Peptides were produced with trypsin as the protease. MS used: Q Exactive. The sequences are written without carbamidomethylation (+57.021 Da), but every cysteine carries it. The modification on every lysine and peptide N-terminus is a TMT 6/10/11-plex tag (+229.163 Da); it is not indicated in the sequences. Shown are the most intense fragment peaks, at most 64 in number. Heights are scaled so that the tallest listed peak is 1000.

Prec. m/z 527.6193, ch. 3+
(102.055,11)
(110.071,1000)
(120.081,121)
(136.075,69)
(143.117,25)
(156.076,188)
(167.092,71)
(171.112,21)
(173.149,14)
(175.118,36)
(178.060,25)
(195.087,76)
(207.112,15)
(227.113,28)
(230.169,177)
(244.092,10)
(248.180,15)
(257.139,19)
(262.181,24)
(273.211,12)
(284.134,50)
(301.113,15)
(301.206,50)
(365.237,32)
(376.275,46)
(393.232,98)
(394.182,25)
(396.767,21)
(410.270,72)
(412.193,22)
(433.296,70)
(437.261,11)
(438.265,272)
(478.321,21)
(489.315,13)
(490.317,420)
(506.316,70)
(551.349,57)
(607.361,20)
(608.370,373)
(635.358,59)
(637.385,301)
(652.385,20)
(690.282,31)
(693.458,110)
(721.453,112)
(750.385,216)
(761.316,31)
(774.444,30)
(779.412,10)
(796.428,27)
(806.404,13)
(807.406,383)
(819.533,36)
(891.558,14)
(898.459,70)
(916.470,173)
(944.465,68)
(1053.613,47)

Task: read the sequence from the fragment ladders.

The precursor sits at m/z 527.6193 with charge 3+, so the neutral mass is 1579.836 Da.

Beginning at water plus a proton (19.018), read the y ions from the C-terminus:
y1 156.076: +137.058 = H
y2 227.113: +71.037 = A
y3 284.134: +57.021 = G
y4 412.193: +128.059 = Q
y6 690.282: +278.089 = tentatively D + Y, or F + M, or M + M(+15.99), order unknown
y7 761.316: +71.034 = A
Gap between the last y ion and the whole peptide (MH+): 819.53 = a gap (residues unknown)

b ladder as read from the N-terminus, with a proton (1.007) as the base:
b1 301.206: +300.199 = A with the terminal +229.16
b2 438.265: +137.059 = H
b3 551.349: +113.084 = L/I
b4 608.370: +57.021 = G
b5 721.453: +113.083 = L/I
b7 891.558: +170.105 = tentatively A + V, or G + L/I, order unknown

Between the cleavages of b 721.453 and y 761.316, by the precursor mass: 99.08 = V

From these steps alone: AHLGLVA[278.089 Da]QGAH. L = Leu or Ile.

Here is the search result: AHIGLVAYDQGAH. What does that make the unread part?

- YD: calculated 278.090, observed 278.089
Calculated mass 1579.831 Da; observed 1579.836 Da.

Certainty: 0.99
What each peak is: 110.07 (Imm-H) | 136.08 (Imm-Y) | 143.12 (IG-CO internal) | 156.08 (y_1) | 171.11 (IG internal) | 227.11 (y_2) | 230.17 (intact tag) | 244.09 (DQ internal) | 273.21 (a_1) | 284.13 (y_3) | 301.11 (DQG internal) | 301.21 (b_1) | 394.18 (y_4-H2O) | 410.27 (a_2) | 412.19 (y_4) | 438.27 (b_2) | 551.35 (b_3) | 608.37 (b_4) | 690.28 (y_6) | 693.46 (a_5) | 721.45 (b_5) | 761.32 (y_7) | 891.56 (b_7)